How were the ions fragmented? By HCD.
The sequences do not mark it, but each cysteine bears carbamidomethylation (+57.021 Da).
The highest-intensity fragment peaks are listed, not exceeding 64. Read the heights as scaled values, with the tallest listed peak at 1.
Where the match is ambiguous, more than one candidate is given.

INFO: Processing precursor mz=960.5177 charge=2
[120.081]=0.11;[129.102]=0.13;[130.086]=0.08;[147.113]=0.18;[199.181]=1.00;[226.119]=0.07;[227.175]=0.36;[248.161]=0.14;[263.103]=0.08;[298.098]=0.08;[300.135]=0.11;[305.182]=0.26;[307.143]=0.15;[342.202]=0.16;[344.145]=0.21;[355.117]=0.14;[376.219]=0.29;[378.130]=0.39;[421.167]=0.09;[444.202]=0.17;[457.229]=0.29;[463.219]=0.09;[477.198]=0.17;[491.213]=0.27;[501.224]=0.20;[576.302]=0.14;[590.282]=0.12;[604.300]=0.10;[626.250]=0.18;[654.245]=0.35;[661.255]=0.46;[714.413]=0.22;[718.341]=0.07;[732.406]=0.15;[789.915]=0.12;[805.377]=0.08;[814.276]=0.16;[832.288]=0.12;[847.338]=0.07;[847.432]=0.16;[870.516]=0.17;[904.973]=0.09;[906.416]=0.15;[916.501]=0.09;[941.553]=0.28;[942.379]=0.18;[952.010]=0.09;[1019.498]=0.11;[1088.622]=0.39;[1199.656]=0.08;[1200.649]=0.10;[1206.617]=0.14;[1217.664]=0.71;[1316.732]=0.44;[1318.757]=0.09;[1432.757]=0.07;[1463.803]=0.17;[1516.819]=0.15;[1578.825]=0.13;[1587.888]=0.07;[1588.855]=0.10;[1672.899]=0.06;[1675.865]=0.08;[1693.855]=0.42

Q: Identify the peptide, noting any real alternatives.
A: LIDDFVEFARPQIAGTK - confident, 99%

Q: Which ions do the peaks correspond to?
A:
120.081: F immonium
129.102: y1-H2O
130.086: y1-NH3
147.113: y1
199.181: a2
226.119: internal-PQ
227.175: b2
248.161: y2
263.103: internal-DF
305.182: y3
342.202: b3
344.145: internal-IDD
376.219: y4
378.130: internal-DDF
457.229: b4
477.198: internal-DDFV
491.213: internal-IDDF
576.302: a5
604.300: b5
714.413: y7
732.406: y13++
789.915: y14++
847.432: y15++
870.516: y8
941.553: y9
952.010: parent-NH3++
1088.622: y10
1199.656: y11-H2O
1206.617: b10
1217.664: y11
1316.732: y12
1463.803: y13
1578.825: y14
1693.855: y15

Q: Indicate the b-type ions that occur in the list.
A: b2, b3, b4, b5 and b10.

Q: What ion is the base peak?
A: Ion: a2. m/z: 199.181. Corresponds to the first 2 residues (LI), charge 1+, minus CO.